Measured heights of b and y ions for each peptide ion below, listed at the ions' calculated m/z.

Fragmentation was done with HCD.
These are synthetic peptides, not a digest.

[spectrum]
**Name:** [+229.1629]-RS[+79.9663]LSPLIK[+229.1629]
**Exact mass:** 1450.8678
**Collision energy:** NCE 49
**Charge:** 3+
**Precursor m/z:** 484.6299
(193.639, 709) b1 2+;(277.138, 390) b2 2+;
(376.276, 999) y1;(377.197, 20) b4 2+;
(386.271, 170) b1;(489.360, 599) y2;
(602.444, 200) y3;(699.497, 140) y4;
(786.529, 20) y5

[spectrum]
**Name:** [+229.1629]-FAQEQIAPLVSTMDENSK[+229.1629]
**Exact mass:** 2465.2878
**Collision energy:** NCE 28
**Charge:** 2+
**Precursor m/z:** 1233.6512
(376.276, 80) y1;(377.239, 70) b1;
(448.276, 140) b2;(463.308, 80) y2;
(576.334, 130) b3;(577.351, 130) y3;
(705.377, 210) b4;(706.393, 300) y4;
(821.420, 110) y5;(833.435, 300) b5;
(946.520, 639) b6;(1017.557, 999) b7;
(1053.508, 100) y7;(1140.540, 240) y8;
(1227.693, 100) b9;(1239.609, 70) y9;
(1326.762, 150) b10;(1413.794, 60) b11;
(1449.746, 749) y11;(1520.783, 370) y12;
(1633.867, 90) y13;(1761.925, 70) y14

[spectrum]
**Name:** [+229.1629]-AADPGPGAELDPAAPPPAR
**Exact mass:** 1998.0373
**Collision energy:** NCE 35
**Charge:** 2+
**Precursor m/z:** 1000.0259
(175.119, 40) y1;(301.207, 100) b1;
(343.209, 10) y3;(372.244, 90) b2;
(440.262, 30) y4;(487.271, 769) b3;
(537.314, 180) y5;(584.324, 10) b4;
(608.352, 20) y6;(641.346, 50) b5;
(756.894, 10) y16 2+;(776.441, 999) y8;
(795.420, 20) b7;(866.457, 20) b8;
(891.468, 20) y9;(995.500, 30) b9;
(1004.552, 20) y10;(1108.584, 20) b10;
(1133.595, 10) y11;(1223.611, 160) b11;
(1261.654, 10) y13;(1358.706, 30) y14;
(1391.700, 10) b13;(1415.728, 20) y15;
(1462.738, 30) b14;(1512.781, 330) y16

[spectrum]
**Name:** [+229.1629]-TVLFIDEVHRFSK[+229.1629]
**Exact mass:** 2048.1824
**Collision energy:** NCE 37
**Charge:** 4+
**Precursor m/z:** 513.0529
(301.850, 10) y5 3+;(331.218, 60) b1;
(334.873, 10) y6 3+;(376.276, 80) y1;
(383.742, 40) y4 2+;(416.230, 30) y8 3+;
(430.286, 340) b2;(452.272, 180) y5 2+;
(453.924, 20) y9 3+;(463.308, 30) y2;
(501.806, 180) y6 2+;(543.370, 619) b3;
(566.327, 310) y7 2+;(610.376, 50) y3;
(623.841, 999) y8 2+;(680.383, 380) y9 2+;
(690.439, 380) b4;(753.917, 130) y10 2+;
(803.523, 20) b5;(810.459, 10) y11 2+;
(918.550, 20) b6;(1047.592, 10) b7

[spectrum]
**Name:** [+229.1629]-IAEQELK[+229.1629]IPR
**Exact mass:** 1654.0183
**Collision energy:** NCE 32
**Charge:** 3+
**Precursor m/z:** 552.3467
(175.119, 180) y1;(272.172, 260) y2;
(343.254, 200) b1;(371.760, 50) y4 2+;
(385.256, 80) y3;(414.291, 130) b2;
(428.303, 709) y5 2+;(492.824, 30) y6 2+;
(543.334, 430) b3;(556.853, 599) y7 2+;
(621.374, 100) y8 2+;(635.892, 999) b7 2+;
(656.893, 599) y9 2+;(671.393, 150) b4;
(692.434, 869) b8 2+;(740.961, 290) b9 2+;
(800.435, 360) b5;(855.598, 30) y5;
(913.519, 50) b6;(1112.699, 30) y7

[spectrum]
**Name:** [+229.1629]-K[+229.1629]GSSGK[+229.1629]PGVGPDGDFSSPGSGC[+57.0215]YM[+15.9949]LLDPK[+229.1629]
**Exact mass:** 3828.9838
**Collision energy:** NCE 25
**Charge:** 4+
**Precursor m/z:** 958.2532
(237.168, 46) y2 2+;(376.276, 46) y1;
(473.328, 999) y2;(481.283, 46) y6 2+;
(562.815, 46) y7 2+;(585.684, 70) b12 3+;
(588.355, 488) y3;(616.900, 46) b6 2+;
(643.033, 46) b14 3+;(701.440, 279) y4;
(721.067, 23) b16 3+;(743.471, 46) b9 2+;
(750.077, 116) b17 3+;(791.894, 395) y12 2+;
(814.524, 163) y5;(830.446, 70) b20 3+;
(835.410, 46) y13 2+;(849.453, 23) b21 3+;
(878.022, 116) b12 2+;(902.797, 116) b22 3+;
(957.151, 163) b23 3+;(961.559, 70) y6;
(964.046, 70) b14 2+;(1006.163, 441) b24 3+;
(1037.580, 46) b15 2+;(1043.858, 511) b25 3+;
(1081.096, 93) b16 2+;(1081.552, 465) b26 3+;
(1119.895, 674) b27 3+;(1124.622, 465) y7;
(1201.650, 46) b19 2+;(1245.166, 70) b20 2+;
(1273.676, 46) b21 2+;(1353.692, 70) b22 2+;
(1435.223, 46) b23 2+;(1582.781, 23) y12

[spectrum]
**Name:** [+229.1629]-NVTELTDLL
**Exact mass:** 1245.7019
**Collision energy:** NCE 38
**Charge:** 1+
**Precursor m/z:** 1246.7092
(344.213, 999) b1;(443.282, 539) b2;
(544.329, 420) b3;(673.372, 589) b4;
(786.456, 170) b5;(887.504, 30) b6;
(1002.531, 140) b7

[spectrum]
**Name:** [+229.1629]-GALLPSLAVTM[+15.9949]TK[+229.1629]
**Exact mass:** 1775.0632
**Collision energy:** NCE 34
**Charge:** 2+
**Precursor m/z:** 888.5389
(287.192, 60) b1;(358.229, 300) b2;
(376.276, 180) y1;(471.313, 789) b3;
(477.323, 130) y2;(584.397, 999) b4;
(596.844, 20) y9 2+;(624.359, 30) y3;
(725.406, 80) y4;(768.482, 60) b6;
(824.475, 40) y5;(881.566, 100) b7;
(895.512, 40) y6;(952.603, 90) b8;
(1051.671, 70) b9;(1095.628, 10) y8;
(1152.719, 30) b10;(1192.681, 150) y9;
(1305.765, 20) y10

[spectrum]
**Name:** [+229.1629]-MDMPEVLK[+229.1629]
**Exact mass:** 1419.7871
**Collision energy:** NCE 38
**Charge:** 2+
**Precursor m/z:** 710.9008
(361.211, 160) b1;(376.276, 380) y1;
(476.238, 999) b2;(489.360, 240) y2;
(588.428, 140) y3;(607.278, 290) b3;
(704.331, 30) b4;(717.471, 40) y4;
(814.524, 360) y5;(833.373, 170) b5;
(932.442, 120) b6;(945.564, 160) y6;
(1045.526, 60) b7;(1060.591, 70) y7

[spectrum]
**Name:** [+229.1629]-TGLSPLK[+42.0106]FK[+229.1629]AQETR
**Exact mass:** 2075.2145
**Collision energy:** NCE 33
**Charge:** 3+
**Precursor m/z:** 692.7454
(175.119, 310) y1;(276.167, 989) y2;
(331.218, 190) b1;(388.239, 100) b2;
(405.209, 40) y3;(481.285, 50) y6 2+;
(484.803, 30) b7 2+;(501.323, 180) b3;
(533.268, 50) y4;(554.819, 50) y7 2+;
(588.355, 400) b4;(604.305, 130) y5;
(639.872, 100) y8 2+;(736.966, 350) b9 2+;
(744.940, 320) y10 2+;(772.484, 150) b10 2+;
(788.456, 190) y11 2+;(798.492, 110) b6;
(836.514, 160) b11 2+;(844.998, 50) y12 2+;
(873.509, 210) y13 2+;(901.035, 689) b12 2+;
(951.559, 220) b13 2+;(961.563, 999) y6;
(968.598, 80) b7;(1108.631, 90) y7

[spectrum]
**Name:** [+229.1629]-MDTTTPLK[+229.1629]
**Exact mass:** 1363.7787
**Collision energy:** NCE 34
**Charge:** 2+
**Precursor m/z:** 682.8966
(361.211, 280) b1;(376.276, 509) y1;
(476.238, 749) b2;(489.360, 40) y2;
(577.285, 170) b3;(586.413, 999) y3;
(678.333, 270) b4;(687.460, 250) y4;
(779.381, 400) b5;(788.508, 120) y5;
(889.556, 280) y6;(989.518, 90) b7;
(1004.583, 130) y7